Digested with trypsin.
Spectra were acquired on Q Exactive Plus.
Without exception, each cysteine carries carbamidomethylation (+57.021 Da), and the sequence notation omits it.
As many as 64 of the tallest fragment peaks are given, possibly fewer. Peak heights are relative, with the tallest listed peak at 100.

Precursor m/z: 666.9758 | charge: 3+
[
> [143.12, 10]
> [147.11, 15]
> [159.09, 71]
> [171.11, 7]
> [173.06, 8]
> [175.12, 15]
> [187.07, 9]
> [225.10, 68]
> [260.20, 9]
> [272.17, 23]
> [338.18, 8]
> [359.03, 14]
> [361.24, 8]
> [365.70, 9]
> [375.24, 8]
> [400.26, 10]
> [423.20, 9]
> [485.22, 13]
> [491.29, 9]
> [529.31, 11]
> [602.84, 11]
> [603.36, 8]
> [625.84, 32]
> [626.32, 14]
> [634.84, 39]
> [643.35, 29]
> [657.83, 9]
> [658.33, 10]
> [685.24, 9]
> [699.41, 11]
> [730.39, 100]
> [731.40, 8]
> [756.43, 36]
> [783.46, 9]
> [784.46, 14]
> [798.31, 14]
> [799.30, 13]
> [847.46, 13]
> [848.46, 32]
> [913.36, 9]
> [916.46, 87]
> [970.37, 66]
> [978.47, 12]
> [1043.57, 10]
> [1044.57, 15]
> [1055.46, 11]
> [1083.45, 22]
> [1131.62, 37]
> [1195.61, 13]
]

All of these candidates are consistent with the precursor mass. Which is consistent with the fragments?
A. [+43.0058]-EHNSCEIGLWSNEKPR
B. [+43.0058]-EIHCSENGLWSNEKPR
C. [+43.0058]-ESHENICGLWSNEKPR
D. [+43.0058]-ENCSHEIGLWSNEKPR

Select B ([+43.0058]-EIHCSENGLWSNEKPR). The number of matched b and y ions is 12 for A, 14 for B, 12 for C and 12 for D.

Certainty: 85%
Assigned peaks: 143.12 = internal GL-CO, 159.09 = imm W, 171.11 = internal GL, 173.06 = b1+, 175.12 = y1+, 272.17 = y2+, 365.70 = y6++, 400.26 = y3+, 423.20 = b3+, 529.31 = y4+, 626.32 = y5-NH3+, 643.35 = y5+, 730.39 = y6+, 799.30 = b6+, 913.36 = b7+, 916.46 = y7+, 970.37 = b8+, 1055.46 = a9+, 1083.45 = b9+